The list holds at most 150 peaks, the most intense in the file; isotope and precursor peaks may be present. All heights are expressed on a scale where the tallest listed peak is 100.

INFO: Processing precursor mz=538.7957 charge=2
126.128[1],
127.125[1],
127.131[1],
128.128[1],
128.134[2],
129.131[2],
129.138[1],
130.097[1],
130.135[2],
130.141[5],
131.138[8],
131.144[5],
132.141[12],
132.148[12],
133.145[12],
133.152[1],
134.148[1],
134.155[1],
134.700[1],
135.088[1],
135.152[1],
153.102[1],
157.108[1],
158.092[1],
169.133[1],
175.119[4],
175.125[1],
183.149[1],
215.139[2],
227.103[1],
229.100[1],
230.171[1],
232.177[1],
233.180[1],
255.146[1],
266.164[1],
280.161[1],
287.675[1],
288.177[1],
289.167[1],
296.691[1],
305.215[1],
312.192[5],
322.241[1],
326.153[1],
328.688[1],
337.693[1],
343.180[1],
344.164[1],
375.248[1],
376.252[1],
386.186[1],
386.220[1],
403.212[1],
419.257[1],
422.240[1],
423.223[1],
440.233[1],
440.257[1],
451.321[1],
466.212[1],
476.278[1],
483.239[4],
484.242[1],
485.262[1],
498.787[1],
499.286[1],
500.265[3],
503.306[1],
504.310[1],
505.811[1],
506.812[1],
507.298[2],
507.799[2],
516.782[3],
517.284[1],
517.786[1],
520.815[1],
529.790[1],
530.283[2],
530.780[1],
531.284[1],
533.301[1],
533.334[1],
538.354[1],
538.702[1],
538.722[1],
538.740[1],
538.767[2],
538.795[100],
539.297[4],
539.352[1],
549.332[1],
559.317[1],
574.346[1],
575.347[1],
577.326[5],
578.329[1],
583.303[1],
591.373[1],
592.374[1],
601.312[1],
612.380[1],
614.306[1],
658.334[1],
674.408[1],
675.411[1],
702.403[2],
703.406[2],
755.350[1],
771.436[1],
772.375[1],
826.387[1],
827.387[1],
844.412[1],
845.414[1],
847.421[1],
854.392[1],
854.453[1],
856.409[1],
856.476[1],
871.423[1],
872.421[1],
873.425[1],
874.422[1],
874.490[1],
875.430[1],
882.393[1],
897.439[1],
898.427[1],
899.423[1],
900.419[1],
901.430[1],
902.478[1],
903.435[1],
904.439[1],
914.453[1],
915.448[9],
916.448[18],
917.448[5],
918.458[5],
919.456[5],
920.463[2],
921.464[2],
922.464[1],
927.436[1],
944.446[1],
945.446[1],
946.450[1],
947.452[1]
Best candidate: [+304.2071]-NGTPPMR - 95%
Calculated mass: 1075.5769 Da; Explained intensity: 67%; Bond coverage: 6 of 6; Species: Mus musculus
Labelled peaks: reporter ion = 126.13; reporter ion = 127.13; reporter ion = 127.13; reporter ion = 128.13; reporter ion = 128.13; reporter ion = 129.13; reporter ion = 129.14; reporter ion = 130.14; reporter ion = 130.14; reporter ion = 131.14; reporter ion = 131.14; reporter ion = 132.14; reporter ion = 132.15; reporter ion = 133.15; reporter ion = 133.15; reporter ion = 134.15; reporter ion = 134.16; reporter ion = 135.15; y1-18 = 157.11; y1-17 = 158.09; y1 = 175.12; intact tag = 305.22; int PPM = 326.15; y3-17 = 386.19; y3 = 403.21; b1 = 419.26; b2 = 476.28; y4-17 = 483.24; y4-17 iso1 = 484.24; y4 = 500.27; precursor-18^2 = 529.79; precursor-17^2 = 530.28; precursor-17^2 iso1 = 530.78; precursor-17^2 iso2 = 531.28; precursor^2 = 538.80; precursor^2 iso1 = 539.30; a3 = 549.33; b3-18 = 559.32; b3 = 577.33; b3 iso1 = 578.33; y5-18 = 583.30; y5 = 601.31; y6 = 658.33; b5 = 771.44; b6 = 902.48

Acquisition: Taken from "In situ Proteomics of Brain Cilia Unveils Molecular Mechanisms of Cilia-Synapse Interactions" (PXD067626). Sample from Mus musculus. Sample conditions: extract: streptavidin-enriched biotinylated proteins; fraction: fraction 5. The proteins were cleaved with trypsin. The fragments were produced by HCD.